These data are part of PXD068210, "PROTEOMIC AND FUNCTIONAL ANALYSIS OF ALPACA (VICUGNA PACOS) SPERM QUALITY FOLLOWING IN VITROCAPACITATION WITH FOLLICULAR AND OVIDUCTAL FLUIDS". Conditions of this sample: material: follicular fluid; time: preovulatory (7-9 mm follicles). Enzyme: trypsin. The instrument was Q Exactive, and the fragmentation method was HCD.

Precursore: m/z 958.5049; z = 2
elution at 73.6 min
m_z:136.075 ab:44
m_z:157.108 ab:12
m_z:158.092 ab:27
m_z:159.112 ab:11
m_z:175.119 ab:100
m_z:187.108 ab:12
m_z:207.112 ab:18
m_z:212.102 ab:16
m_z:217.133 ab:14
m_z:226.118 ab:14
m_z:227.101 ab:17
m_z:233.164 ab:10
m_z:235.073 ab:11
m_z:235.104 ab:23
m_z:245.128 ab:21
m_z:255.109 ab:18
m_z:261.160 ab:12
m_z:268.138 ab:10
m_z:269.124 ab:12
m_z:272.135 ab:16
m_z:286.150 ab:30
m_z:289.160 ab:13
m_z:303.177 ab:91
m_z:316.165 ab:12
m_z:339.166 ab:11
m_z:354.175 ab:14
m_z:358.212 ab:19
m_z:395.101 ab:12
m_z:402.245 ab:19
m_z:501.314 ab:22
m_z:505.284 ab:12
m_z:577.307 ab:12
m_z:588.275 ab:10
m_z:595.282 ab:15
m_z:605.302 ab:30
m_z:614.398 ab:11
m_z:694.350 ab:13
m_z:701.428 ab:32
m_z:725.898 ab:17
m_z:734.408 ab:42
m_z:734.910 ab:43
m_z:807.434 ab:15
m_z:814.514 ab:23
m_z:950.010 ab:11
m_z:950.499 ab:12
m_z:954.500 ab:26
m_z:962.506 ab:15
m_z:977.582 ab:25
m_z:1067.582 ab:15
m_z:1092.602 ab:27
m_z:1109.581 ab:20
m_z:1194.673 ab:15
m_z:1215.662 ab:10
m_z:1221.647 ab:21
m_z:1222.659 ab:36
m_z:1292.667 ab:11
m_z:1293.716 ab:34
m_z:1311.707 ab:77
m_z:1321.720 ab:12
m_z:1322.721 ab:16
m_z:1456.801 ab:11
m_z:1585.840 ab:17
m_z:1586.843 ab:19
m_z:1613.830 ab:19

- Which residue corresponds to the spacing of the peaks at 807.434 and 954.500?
  Observed difference: 147.066. Matching residue: phenylalanine (F). Residue mass: 147.068.

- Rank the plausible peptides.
  FSVDRPFLFLVYEQR [0.99]

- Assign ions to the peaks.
  Imm-Y at 136.075 | y_1-H2O at 157.108 | y_1-NH3 at 158.092 | int. SV-CO at 159.112 | y_1 at 175.119 | int. SV at 187.108 | a_2 at 207.112 | int. PF-CO at 217.133 | int. FL-CO at 233.164 | b_2 at 235.104 | int. PF at 245.128 | int. FL at 261.160 | int. DR at 272.135 | y_2-NH3 at 286.150 | y_2 at 303.177 | b_3-H2O at 316.165 | int. PFL at 358.212 | a_5 at 577.307 | b_5-NH3 at 588.275 | y_4 at 595.282 | b_5 at 605.302 | y_5 at 694.350 | y_11-NH3 2+ at 725.898 | y_11 2+ at 734.408 | y_11 2+ isotope at 734.910 | y_6 at 807.434 | y_7 at 954.500 | b_8 at 962.506 | y_8 at 1067.582 | b_9 at 1109.581 | b_10 at 1222.659 | y_10 at 1311.707 | b_11 at 1321.720 | b_11 isotope at 1322.721 | a_13 at 1585.840 | a_13 isotope at 1586.843 | b_13 at 1613.830

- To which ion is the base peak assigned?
  The peak at m/z 175.119 comes from y_1, that is, the last residue (R), charge 1+.